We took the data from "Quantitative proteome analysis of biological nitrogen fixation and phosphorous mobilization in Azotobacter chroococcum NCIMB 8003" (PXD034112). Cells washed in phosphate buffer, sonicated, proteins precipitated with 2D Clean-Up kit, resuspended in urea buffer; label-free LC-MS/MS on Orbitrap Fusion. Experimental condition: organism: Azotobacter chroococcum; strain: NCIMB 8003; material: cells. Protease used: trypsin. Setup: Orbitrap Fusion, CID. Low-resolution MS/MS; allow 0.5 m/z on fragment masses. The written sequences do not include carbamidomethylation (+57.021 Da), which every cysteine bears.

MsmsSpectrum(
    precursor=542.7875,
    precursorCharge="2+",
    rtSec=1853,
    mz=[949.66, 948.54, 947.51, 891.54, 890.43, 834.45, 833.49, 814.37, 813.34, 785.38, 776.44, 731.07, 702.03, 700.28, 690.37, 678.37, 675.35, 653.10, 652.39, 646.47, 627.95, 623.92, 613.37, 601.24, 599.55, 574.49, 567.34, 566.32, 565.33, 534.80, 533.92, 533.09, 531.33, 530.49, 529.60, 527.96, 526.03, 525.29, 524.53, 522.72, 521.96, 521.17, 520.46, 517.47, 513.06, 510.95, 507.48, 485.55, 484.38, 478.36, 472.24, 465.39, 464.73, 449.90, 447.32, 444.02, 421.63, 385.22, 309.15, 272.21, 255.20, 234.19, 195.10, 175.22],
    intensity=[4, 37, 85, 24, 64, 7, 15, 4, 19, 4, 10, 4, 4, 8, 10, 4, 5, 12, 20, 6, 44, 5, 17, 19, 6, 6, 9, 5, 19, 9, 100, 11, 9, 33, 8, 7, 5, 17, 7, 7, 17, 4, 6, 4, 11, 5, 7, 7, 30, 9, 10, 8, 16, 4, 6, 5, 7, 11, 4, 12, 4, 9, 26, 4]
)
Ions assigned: y1 175.22, y2 272.21, y3 385.22, y4 484.38, y5 613.37, y6 776.44, y7 833.49, y8 890.43, y9 947.51, b2 195.10, b4 309.15, b5 472.24, b6 601.24, b7 700.28, b8 813.34, y2-NH3 255.20, y9-H2O^2 465.39, b3-H2O 234.19, a8 785.38, p-H2O^2 533.92, y4 M+1 485.55, b8 M+1 814.37, y7 M+1 834.45, y8 M+1 891.54, y9 M+1 948.54
Leading candidate: HGGGYEVLPR
Probability correct: 70%
Other contenders: HGGGYEVIPR, 30%
I/L variants: identical fragment masses.
Measured neutral mass: 1083.560 Da